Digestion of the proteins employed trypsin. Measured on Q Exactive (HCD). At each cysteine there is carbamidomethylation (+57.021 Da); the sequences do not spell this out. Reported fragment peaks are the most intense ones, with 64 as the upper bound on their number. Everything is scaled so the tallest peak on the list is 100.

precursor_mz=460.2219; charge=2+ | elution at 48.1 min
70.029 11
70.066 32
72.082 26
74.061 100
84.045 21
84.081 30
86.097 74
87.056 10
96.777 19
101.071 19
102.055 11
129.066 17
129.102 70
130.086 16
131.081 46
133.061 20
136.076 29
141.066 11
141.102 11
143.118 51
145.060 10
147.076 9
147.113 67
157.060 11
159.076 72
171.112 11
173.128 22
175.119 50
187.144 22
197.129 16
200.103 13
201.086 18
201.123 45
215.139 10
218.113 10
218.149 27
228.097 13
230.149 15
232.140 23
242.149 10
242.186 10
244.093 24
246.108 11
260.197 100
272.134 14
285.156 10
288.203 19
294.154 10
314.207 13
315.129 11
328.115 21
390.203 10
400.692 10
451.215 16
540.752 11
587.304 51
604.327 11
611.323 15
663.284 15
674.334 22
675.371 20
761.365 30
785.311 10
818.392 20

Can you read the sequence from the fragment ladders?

At charge 2+, a precursor m/z of 460.2219 gives a neutral mass of 918.429 Da.

y-ion series, C-terminus onward, starting at 19.018 (water plus a proton):
y1 147.113: +128.095 = K
y2 260.197: +113.084 = L/I
y? 587.304: +327.107 = a gap (residues unknown)
y? 674.334: +87.030 = S
y? 761.365: +87.031 = S
y? 818.392: +57.027 = G
From the final y ion to the full peptide (MH+): 101.04 = T

b-ion ladder, read starting at the N-terminus, from a single proton (1.007):
b2 159.076: +158.069 = a gap that fits A + S, or G + T (order open)
b3 246.108: +87.032 = S

Putting the steps together: TGSS[327.107]LK. This is not a full sequence. L is written for L/I.

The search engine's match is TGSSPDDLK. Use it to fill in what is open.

Gap 327.107 -> PDD (327.107)
Peptide mass: 918.429 Da (calculated).

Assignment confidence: 99%
Fragment annotation: immonium P (70.066), a_1 (74.061), immonium K-NH3 (84.081), immonium L/I (86.097), y_1-H2O (129.102), y_1-NH3 (130.086), a_2 (131.081), b_2-H2O (141.066), int GS (145.060), y_1 (147.113), b_2 (159.076), a_3 (218.113), b_3-H2O (228.097), y_2-H2O (242.186), b_3 (246.108), y_2 (260.197), y_5++ (294.154), b_4-H2O (315.129), int PDD (328.115), y_8-H2O++ (400.692), precursor-H2O++ (451.215), y_5 (587.304), y_6 (674.334), y_7 (761.365), y_8 (818.392)